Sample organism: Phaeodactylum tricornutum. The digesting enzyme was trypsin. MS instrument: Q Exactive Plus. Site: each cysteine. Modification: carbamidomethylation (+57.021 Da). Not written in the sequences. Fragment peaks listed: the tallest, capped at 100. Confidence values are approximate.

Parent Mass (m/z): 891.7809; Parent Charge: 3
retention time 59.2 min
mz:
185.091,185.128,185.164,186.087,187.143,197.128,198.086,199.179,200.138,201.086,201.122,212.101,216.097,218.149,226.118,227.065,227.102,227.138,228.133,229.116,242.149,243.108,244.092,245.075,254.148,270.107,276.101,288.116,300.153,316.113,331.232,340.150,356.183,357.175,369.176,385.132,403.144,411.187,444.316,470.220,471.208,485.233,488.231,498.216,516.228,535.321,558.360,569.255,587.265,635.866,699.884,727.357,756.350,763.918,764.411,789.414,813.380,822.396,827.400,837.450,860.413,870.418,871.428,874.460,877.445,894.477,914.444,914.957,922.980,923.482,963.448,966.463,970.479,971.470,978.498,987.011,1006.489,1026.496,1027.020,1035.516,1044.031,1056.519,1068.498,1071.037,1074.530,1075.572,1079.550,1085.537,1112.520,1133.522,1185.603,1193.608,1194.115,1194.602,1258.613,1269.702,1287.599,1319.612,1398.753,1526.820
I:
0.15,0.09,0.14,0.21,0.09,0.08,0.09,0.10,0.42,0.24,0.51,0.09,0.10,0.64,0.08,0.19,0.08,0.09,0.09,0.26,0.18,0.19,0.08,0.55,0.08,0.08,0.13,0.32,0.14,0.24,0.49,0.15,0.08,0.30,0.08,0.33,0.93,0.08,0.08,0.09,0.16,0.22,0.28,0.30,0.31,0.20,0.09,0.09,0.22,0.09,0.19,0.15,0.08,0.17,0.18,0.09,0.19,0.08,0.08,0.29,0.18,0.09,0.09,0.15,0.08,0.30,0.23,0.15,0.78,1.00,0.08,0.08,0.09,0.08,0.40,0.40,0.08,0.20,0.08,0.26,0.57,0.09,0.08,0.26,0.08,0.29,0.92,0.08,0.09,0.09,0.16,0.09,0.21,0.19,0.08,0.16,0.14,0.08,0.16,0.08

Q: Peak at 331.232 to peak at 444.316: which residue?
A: The spacing comes out at 113.084. That corresponds to leucine or isoleucine (L/I), residue mass 113.084.

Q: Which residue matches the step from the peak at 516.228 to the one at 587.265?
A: The distance between the peaks is 71.037, which fits the residue mass of alanine (A), 71.037.

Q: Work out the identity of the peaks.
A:
m/z 185.13: int LA
m/z 186.09: int AN
m/z 200.14: y_2-H2O
m/z 201.09: int AE
m/z 201.12: y_2-NH3
m/z 216.10: int EN-CO
m/z 218.15: y_2
m/z 227.07: int ED-H2O
m/z 228.13: int NI
m/z 229.12: int DL
m/z 243.11: int NQ
m/z 244.09: int EN
m/z 245.08: int ED
m/z 270.11: b_3-H2O
m/z 288.12: b_3
m/z 300.15: int DLA
m/z 316.11: int AED
m/z 331.23: y_3
m/z 357.18: int IEN
m/z 385.13: b_4-H2O
m/z 403.14: b_4
m/z 444.32: y_4
m/z 488.23: a_5
m/z 498.22: b_5-H2O
m/z 516.23: b_5
m/z 558.36: y_5
m/z 569.26: b_6-H2O
m/z 587.27: b_6
m/z 699.88: y_12^2+
m/z 763.92: y_13^2+
m/z 837.45: y_14^2+
m/z 894.48: y_15^2+
m/z 922.98: y_16^2+
m/z 923.48: y_16^2+ isotope
m/z 978.50: y_17-NH3^2+
m/z 987.01: y_17^2+
m/z 1035.52: y_18-NH3^2+
m/z 1044.03: y_18^2+
m/z 1071.04: y_19-NH3^2+
m/z 1079.55: y_19^2+
m/z 1193.61: y_21^2+
m/z 1194.12: y_21^2+ isotope
m/z 1398.75: y_12
m/z 1526.82: y_13

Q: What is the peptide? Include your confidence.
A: SAEDLANQGNFQEAQNRIENIIAK
ID confidence: 0.99
Also possible: -

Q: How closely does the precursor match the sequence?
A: Against the calculated m/z of 891.7791, the error is +2.0 ppm.